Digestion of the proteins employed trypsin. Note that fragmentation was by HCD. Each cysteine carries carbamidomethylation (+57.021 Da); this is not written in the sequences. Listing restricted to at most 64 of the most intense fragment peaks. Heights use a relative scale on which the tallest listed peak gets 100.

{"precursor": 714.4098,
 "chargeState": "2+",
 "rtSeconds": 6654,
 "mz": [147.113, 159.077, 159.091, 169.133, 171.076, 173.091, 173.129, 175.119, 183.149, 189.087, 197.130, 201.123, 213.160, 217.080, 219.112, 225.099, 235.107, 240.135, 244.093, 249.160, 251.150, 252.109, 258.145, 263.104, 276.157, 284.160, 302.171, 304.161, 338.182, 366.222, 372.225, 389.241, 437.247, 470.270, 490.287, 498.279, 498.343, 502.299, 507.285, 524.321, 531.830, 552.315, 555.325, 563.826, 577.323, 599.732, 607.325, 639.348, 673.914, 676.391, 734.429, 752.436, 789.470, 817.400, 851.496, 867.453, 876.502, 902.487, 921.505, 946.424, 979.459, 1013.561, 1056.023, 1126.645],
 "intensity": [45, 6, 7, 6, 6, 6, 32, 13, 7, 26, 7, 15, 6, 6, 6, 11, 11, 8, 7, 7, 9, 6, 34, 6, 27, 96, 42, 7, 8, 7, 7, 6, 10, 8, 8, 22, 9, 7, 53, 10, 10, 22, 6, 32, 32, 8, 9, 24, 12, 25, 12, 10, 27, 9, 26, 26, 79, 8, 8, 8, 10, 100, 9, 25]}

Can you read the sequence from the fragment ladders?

For the precursor at m/z 714.4098 in charge state 2+, the neutral mass is 1426.805 Da.

y ladder from the C-terminus, baseline water + proton = 19.018:
y1 147.113: +128.095 = K
y2 276.157: +129.044 = E
y3 389.241: +113.084 = L/I
y4 490.287: +101.046 = T
y5 577.323: +87.036 = S
y6 676.391: +99.068 = V
y7 789.470: +113.079 = L/I
y8 876.502: +87.032 = S
y9 1013.561: +137.059 = H
y10 1126.645: +113.084 = L/I
Spacing between the final y ion and MH+: 301.17 = a gap, left open

Beginning at a proton (1.007), read the b ions from the N-terminus:
b2 189.087: +188.080 = a gap that may be G + M, or S + T (this step gives no order)
b3 302.171: +113.084 = L/I
b5 552.315: +250.144 = a gap that may be H + L/I (this step gives no order)
b6 639.348: +87.033 = S
b7 752.436: +113.088 = L/I
b8 851.496: +99.060 = V

Sequence with mass gaps: [188.080]LLHSLVSTLEK. L = Leu or Ile.

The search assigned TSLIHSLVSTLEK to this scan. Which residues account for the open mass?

TS weighs 188.080, for the gap of 188.080.
The peptide's calculated mass is 1426.803 Da.

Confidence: 99%
What each peak is:
1013.56: y9
284.16: b3-H2O
876.50: y8
507.29: y9(2+)
147.11: y1
302.17: b3
258.15: y2-H2O
563.83: y10(2+)
173.13: internal SL-CO
577.32: y5
276.16: y2
789.47: y7
189.09: b2
851.50: b8
1126.65: y10
676.39: y6
639.35: b6
498.28: y9-H2O(2+)
552.32: b5
201.12: internal SL
734.43: b7-H2O
225.10: internal HS
524.32: a5
752.44: b7
251.15: internal IH
338.18: internal IHS
490.29: y4
389.24: y3
171.08: b2-H2O
213.16: internal LV